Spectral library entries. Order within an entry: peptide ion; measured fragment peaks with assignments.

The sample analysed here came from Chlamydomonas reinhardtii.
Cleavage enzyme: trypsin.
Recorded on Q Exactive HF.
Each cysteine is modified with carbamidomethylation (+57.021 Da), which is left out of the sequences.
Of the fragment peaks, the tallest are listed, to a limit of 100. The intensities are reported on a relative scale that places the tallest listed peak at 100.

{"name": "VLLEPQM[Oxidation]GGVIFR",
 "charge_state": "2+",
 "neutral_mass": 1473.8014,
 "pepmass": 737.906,
 "mzs": [175.119, 185.165, 210.025, 213.159, 226.118, 243.134, 322.189, 326.245, 381.187, 403.233, 478.768, 510.769, 551.261, 558.268, 599.659, 648.382, 663.378, 665.830, 702.800, 719.841, 720.811, 722.781, 731.418, 765.350, 779.362, 795.415, 859.480, 878.434, 923.472, 939.496, 956.530, 1020.531, 1085.570, 1149.575, 1198.656],
 "intensities": [1, 4, 3, 8, 1, 2, 2, 2, 1, 1, 1, 11, 2, 1, 1, 11, 2, 2, 2, 5, 16, 7, 6, 2, 6, 7, 3, 5, 3, 2, 100, 49, 14, 11, 15],
 "label": ["y1", "a2", "", "b2", "", "", "y2", "b3", "", "", "y9-CH4SO++", "y9++", "", "", "", "y6", "b6-NH3", "", "", "", "", "", "y7-CH4SO", "", "", "y7", "y8-CH4SO", "", "y8", "", "y9-CH4SO", "y9", "y10-CH4SO", "y10", "y11-CH4SO"]}
ID confidence: 99%

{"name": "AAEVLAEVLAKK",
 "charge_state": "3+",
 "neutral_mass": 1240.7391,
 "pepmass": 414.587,
 "mzs": [103.040, 115.076, 115.087, 121.102, 123.081, 123.117, 127.076, 129.102, 133.086, 135.081, 137.096, 139.076, 143.082, 143.107, 165.091, 167.107, 169.086, 175.118, 177.113, 179.107, 181.086, 193.123, 195.102, 199.181, 209.117, 210.026, 211.097, 216.123, 225.111, 227.176, 229.118, 245.070, 272.125, 275.209, 300.155, 301.142, 311.220, 324.193, 326.969, 328.947, 344.976, 346.246, 346.956, 348.954, 361.008, 363.005, 364.966, 371.198, 395.210, 399.019, 406.227, 436.291, 459.327, 484.275, 529.347, 558.400, 600.384, 687.443, 758.480, 871.564],
 "intensities": [1, 2, 3, 2, 4, 1, 1, 3, 5, 1, 2, 3, 3, 1, 1, 1, 6, 2, 2, 2, 1, 1, 2, 5, 1, 2, 2, 3, 3, 2, 3, 2, 2, 3, 4, 9, 7, 3, 3, 1, 24, 4, 37, 4, 100, 8, 9, 1, 3, 1, 1, 1, 7, 2, 6, 6, 43, 9, 33, 18],
 "label": ["", "", "a2", "", "", "", "", "y1-H2O", "", "", "", "", "b2", "", "", "", "", "", "", "", "", "", "", "", "", "", "", "", "", "", "", "", "b3", "y2", "int AEV", "", "", "", "", "", "", "y3", "", "", "", "", "", "", "", "", "", "", "y4", "b5", "", "y5", "", "y6", "y7", "y8"]}
ID confidence: 99%

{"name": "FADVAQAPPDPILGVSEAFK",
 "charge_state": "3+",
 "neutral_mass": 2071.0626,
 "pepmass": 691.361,
 "mzs": [117.055, 120.081, 123.081, 129.102, 133.086, 136.076, 137.097, 139.075, 141.097, 147.113, 153.091, 160.043, 161.081, 169.084, 175.117, 177.112, 178.053, 179.107, 181.122, 183.150, 187.108, 191.118, 200.103, 210.025, 211.144, 212.020, 213.087, 219.113, 267.158, 279.157, 286.140, 288.118, 291.157, 294.182, 310.139, 321.167, 334.139, 335.183, 357.179, 359.024, 363.176, 365.217, 367.209, 379.210, 381.179, 405.217, 407.193, 411.237, 414.197, 416.220, 421.219, 423.235, 433.208, 435.066, 435.234, 437.083, 437.213, 441.211, 444.210, 458.228, 476.246, 478.230, 481.259, 486.237, 492.282, 494.258, 504.245, 515.220, 520.277, 530.803, 533.240, 535.296, 546.257, 552.267, 556.265, 571.312, 581.295, 601.873, 603.856, 616.280, 618.313, 632.297, 640.852, 644.325, 647.362, 649.291, 655.293, 656.882, 658.314, 658.863, 673.372, 674.892, 680.358, 685.368, 703.344, 737.383, 800.381, 850.464, 975.531, 1060.601],
 "intensities": [2, 7, 8, 3, 5, 2, 2, 2, 4, 4, 2, 2, 3, 4, 4, 3, 9, 2, 2, 6, 2, 2, 2, 36, 4, 3, 3, 4, 2, 2, 2, 5, 6, 12, 27, 2, 17, 2, 2, 3, 3, 6, 6, 16, 3, 3, 12, 2, 2, 2, 5, 5, 3, 7, 8, 3, 8, 2, 3, 3, 9, 7, 4, 2, 9, 4, 11, 2, 14, 6, 5, 4, 3, 3, 3, 3, 21, 8, 11, 9, 4, 28, 22, 9, 4, 5, 11, 35, 8, 95, 48, 98, 14, 25, 47, 100, 6, 78, 14, 27],
 "label": ["", "imm. F", "", "y1-H2O", "", "", "", "", "", "y1", "", "", "", "", "", "", "", "", "", "", "", "a2", "", "", "", "", "", "b2", "", "", "int ADV", "int SEA", "", "y2", "int PPD", "", "b3", "", "int ADVA", "", "", "y3", "", "", "", "", "int PPDP", "", "int DVAQ", "", "", "", "b4", "", "", "", "", "", "", "", "y4-H2O", "", "", "b5-H2O", "", "y4", "b5", "", "int PPDPI", "y10++", "", "", "", "", "", "", "y5", "", "", "", "", "b6", "", "", "", "", "", "", "", "", "", "", "y6", "y13++", "b7", "y7", "b8", "y8", "", "y10"]}
ID confidence: 99%